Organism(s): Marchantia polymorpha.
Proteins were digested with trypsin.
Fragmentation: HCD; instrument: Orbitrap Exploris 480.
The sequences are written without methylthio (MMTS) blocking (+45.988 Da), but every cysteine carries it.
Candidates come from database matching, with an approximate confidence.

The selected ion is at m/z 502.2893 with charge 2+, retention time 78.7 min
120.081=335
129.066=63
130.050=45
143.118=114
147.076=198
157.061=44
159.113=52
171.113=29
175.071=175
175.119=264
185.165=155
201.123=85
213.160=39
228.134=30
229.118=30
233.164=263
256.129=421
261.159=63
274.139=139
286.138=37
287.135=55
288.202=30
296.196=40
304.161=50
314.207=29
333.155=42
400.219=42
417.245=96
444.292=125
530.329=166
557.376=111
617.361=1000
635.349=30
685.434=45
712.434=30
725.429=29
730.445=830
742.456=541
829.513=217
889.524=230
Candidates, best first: {"SSVISLIER": "99%"}
PTMs: none
Elemental formula: C43H78N12O15
Mass error: -6.9 ppm
Measured neutral mass: 1002.564 Da
Residues the ladder does not order: none
Interpreted peaks:
- y5, 617.36
- y6, 730.45
- b3-H2O, 256.13
- y1, 175.12
- y7, 829.51
- a2, 147.08
- b2, 175.07
- y4, 530.33
- int(VI-CO), 185.17
- b3, 274.14
- y3, 417.25
- int(IS), 201.12
- y2-NH3, 287.14
- y2, 304.16
- b2-H2O, 157.06
- y3-NH3, 400.22
- int(ISL-H2O), 296.20
- int(VI), 213.16
- y6-H2O, 712.43
- int(ISL), 314.21
Further peaks fit a co-eluting peptide: IFGQIGVIR/2 at m/z 501.81, with b2 261.16, y2 288.20, y4 444.29, y5 557.38, y6 685.43, y7 742.46, y8 889.52